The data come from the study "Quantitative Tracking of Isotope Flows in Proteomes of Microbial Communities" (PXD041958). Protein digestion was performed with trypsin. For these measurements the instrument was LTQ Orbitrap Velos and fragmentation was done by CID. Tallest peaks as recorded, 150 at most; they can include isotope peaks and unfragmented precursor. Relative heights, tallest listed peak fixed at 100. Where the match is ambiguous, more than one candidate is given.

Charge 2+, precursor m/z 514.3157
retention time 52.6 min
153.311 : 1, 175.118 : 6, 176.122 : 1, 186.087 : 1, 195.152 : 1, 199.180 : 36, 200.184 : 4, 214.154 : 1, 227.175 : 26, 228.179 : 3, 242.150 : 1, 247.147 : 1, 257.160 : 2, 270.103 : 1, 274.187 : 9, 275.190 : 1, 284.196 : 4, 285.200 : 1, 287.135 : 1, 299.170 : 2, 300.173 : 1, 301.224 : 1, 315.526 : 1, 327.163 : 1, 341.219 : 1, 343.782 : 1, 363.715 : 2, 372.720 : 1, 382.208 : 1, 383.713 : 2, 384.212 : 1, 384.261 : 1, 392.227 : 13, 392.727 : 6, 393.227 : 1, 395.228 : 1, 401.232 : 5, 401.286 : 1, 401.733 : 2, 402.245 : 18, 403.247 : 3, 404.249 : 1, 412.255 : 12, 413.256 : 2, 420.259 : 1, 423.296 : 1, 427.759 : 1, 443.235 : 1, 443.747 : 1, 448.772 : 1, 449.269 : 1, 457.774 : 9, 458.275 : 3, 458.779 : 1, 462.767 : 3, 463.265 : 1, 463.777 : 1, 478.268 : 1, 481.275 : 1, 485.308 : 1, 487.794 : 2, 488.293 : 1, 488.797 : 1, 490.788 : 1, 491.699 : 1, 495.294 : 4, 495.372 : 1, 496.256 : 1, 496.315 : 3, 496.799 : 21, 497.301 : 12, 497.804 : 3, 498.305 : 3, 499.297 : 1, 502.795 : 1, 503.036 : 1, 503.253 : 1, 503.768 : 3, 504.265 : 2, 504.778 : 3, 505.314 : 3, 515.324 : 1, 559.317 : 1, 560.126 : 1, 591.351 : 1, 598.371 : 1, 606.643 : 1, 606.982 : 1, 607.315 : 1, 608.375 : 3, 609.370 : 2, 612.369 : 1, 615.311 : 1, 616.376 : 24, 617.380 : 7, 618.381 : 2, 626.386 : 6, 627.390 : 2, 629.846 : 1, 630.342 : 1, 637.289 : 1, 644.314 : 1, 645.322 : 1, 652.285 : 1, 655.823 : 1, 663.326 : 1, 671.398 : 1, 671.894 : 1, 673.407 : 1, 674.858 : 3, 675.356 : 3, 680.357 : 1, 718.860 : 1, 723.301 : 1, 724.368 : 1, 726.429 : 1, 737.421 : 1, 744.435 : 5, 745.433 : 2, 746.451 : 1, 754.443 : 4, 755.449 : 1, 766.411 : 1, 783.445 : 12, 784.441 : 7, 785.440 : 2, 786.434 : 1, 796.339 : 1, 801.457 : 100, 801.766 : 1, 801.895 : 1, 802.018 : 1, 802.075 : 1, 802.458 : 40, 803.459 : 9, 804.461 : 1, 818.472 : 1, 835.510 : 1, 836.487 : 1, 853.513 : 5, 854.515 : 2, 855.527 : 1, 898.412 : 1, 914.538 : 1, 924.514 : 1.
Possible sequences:
- LIGQTIQVR 0.99
Mods: none
Elemental formula: C45H82N14O13
Intensity explained: 69%
Bonds covered: 7 of 8
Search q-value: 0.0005
Fragment ions: 175.118 (y1); 176.122 (y1 isotope); 186.087 (internal GQ); 199.180 (a2); 200.184 (a2 isotope); 214.154 (internal IQ-CO); 227.175 (b2); 228.179 (b2 isotope); 242.150 (internal IQ); 257.160 (y2-NH3); 274.187 (y2); 275.190 (y2 isotope); 284.196 (b3); 285.200 (b3 isotope); 287.135 (internal GQT); 299.170 (internal IGQ); 300.173 (internal IGQ isotope); 341.219 (internal IQV); 363.715 (y6-H2O++); 372.720 (y6++); 384.261 (a4); 392.227 (y7-H2O++); 392.727 (y7-H2O++ isotope); 393.227 (y7-H2O++ 2nd isotope); 395.228 (b4-NH3); 401.232 (y7++); 401.733 (y7++ isotope); 402.245 (y3); 403.247 (y3 isotope); 404.249 (y3 2nd isotope); 412.255 (b4); 413.256 (b4 isotope); 448.772 (y8-H2O++); 457.774 (y8++); 458.275 (y8++ isotope); 458.779 (y8++ 2nd isotope); 495.294 (b5-H2O); 505.314 (p-H2O++); 598.371 (y5-H2O); 608.375 (b6-H2O); 616.376 (y5); 617.380 (y5 isotope); 618.381 (y5 2nd isotope); 626.386 (b6); 627.390 (b6 isotope); 726.429 (y6-H2O); 737.421 (b7-NH3); 744.435 (y6); 745.433 (y6 isotope); 754.443 (b7); 755.449 (b7 isotope); 783.445 (y7-H2O); 801.457 (y7); 835.510 (b8-H2O); 836.487 (b8-NH3); 853.513 (b8); 854.515 (b8 isotope); 914.538 (y8)